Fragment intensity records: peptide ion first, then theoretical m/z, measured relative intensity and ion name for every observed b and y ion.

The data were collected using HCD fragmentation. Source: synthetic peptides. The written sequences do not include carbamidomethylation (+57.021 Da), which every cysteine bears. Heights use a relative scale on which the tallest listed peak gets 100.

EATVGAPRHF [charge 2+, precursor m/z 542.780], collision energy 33
picco 166.086 int. 1 [y(1)]
picco 201.087 int. 5 [b(2)]
picco 302.135 int. 26 [b(3)]
picco 303.145 int. 6 [y(2)]
picco 342.682 int. 3 [y(6)++]
picco 392.217 int. 8 [y(7)++]
picco 401.203 int. 3 [b(4)]
picco 442.741 int. 3 [y(8)++]
picco 458.225 int. 6 [b(5)]
picco 459.246 int. 2 [y(3)]
picco 460.241 int. 1 [b(9)++]
picco 556.299 int. 27 [y(4)]
picco 627.336 int. 11 [y(5)]
picco 684.358 int. 100 [y(6)]
picco 783.426 int. 29 [y(7)]
picco 884.474 int. 8 [y(8)]

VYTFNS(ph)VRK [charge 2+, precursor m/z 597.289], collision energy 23
picco 147.113 int. 13 [y(1)]
picco 263.139 int. 85 [b(2)]
picco 364.187 int. 32 [b(3)]
picco 466.223 int. 84 [y(7)++]
picco 547.755 int. 64 [y(8)++]
picco 569.281 int. 16 [y(4)]
picco 683.324 int. 21 [y(5)]
picco 830.392 int. 29 [y(6)]
picco 931.440 int. 100 [y(7)]

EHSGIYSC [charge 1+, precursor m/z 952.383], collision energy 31
picco 179.048 int. 17 [y(1)]
picco 266.081 int. 27 [y(2)]
picco 267.109 int. 79 [b(2)]
picco 354.141 int. 36 [b(3)]
picco 411.162 int. 52 [b(4)]
picco 429.144 int. 17 [y(3)]
picco 524.246 int. 100 [b(5)]
picco 687.310 int. 41 [b(6)]
picco 774.342 int. 16 [b(7)]
picco 823.340 int. 18 [y(7)]